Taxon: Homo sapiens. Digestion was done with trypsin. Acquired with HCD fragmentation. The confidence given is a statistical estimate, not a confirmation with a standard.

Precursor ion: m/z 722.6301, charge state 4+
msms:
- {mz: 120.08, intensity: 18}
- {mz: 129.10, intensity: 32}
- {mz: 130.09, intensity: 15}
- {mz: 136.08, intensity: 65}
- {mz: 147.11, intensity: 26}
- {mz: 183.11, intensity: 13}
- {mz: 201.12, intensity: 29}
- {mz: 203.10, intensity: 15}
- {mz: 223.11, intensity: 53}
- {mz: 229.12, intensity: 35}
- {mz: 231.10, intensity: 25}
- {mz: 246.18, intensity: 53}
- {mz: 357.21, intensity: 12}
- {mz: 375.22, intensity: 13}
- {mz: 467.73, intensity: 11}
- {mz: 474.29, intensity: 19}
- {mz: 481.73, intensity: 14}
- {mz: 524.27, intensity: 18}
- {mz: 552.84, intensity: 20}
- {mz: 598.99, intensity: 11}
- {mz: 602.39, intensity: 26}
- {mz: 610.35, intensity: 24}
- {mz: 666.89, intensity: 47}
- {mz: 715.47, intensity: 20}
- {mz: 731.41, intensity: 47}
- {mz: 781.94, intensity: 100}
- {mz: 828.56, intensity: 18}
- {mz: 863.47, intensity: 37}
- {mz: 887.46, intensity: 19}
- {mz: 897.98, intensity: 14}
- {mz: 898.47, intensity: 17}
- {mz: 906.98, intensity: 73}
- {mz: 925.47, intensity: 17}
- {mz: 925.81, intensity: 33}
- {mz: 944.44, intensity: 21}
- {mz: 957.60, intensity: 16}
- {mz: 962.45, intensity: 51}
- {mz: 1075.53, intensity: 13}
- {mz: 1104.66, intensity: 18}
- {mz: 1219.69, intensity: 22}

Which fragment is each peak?
120.08 imm. F, 129.10 y1-H2O, 130.09 y1-NH3, 136.08 imm. Y, 147.11 y1, 201.12 a2, 203.10 internal TE-CO, 229.12 b2, 231.10 internal TE, 246.18 y2, 357.21 y3-H2O, 375.22 y3, 474.29 y4, 481.73 b8 2+, 552.84 y9 2+, 602.39 y5, 610.35 y10 2+, 666.89 y11 2+, 715.47 y6, 731.41 y12 2+, 781.94 y13 2+, 828.56 y7, 863.47 y14 2+, 897.98 y15-H2O 2+, 898.47 y15-NH3 2+, 906.98 y15 2+, 925.47 y23 3+, 925.81 y23 3+ 13C, 944.44 b8-H2O, 957.60 y8, 962.45 b8, 1075.53 b9, 1104.66 y9, 1219.69 y10

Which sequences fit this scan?
IDIM(+15.99)EKDTISYTELDFELIKVEVK
Estimated confidence: confident
Competing matches: nothing close

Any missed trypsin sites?
2, after K6 and K20.

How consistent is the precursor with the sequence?
Expected m/z 722.6279; deviation +3.1 ppm.

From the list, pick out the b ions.
b2, b8 and b9.